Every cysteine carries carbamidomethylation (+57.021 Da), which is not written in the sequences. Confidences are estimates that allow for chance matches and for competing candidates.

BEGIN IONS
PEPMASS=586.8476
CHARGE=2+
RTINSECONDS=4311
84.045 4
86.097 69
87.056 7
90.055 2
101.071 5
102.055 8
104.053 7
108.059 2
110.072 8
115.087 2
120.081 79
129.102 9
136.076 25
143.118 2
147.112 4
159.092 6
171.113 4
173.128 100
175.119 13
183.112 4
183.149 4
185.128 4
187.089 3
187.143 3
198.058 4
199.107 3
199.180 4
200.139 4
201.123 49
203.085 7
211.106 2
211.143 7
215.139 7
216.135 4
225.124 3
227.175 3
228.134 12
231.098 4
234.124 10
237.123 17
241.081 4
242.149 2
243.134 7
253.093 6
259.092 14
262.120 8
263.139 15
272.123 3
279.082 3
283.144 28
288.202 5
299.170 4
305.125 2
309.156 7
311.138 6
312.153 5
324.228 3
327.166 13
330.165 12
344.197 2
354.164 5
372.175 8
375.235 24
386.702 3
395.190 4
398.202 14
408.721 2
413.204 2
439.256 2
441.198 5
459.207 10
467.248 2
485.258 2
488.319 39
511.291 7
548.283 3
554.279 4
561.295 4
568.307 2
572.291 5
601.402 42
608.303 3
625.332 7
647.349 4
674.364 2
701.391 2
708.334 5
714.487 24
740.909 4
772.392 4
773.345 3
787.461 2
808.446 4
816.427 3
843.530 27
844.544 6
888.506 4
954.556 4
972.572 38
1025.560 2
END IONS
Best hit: SLEELIISLR
Chance of being right: 99%
Alternatives: none
Calculated mass: 1171.6812 Da | Precursor mass error: -0.5 ppm | Backbone bonds with an ion: 8 of 9 | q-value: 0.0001
Ion assignments: 175.119 (y1), 288.202 (y2), 375.235 (y3), 488.319 (y4), 601.402 (y5), 714.487 (y6), 843.530 (y7), 972.572 (y8), 201.123 (b2), 330.165 (b3), 459.207 (b4), 572.291 (b5), 954.556 (y8-H2O), 183.112 (b2-H2O), 312.153 (b3-H2O), 441.198 (b4-H2O), 554.279 (b5-H2O), 173.128 (a2), 199.180 (internal-LI-CO), 215.139 (internal-LE-CO), 225.124 (internal-LE-H2O), 227.175 (internal-LI), 231.098 (internal-EE-CO), 241.081 (internal-EE-H2O), 243.134 (internal-LE), 259.092 (internal-EE), 354.164 (internal-LEE-H2O), 372.175 (internal-LEE), 485.258 (internal-LEEL), 84.045 (imm(E-H2O)), 86.097 (imm(L/I)), 102.055 (imm(E))

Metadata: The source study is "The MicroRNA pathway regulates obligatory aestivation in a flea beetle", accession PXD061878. The origin of the sample is Psylliodes chrysocephalus. The sample: material: whole body, adult females (pool of 4). Proteolysis was carried out with trypsin. MS/MS on Q Exactive, fragmentation by HCD.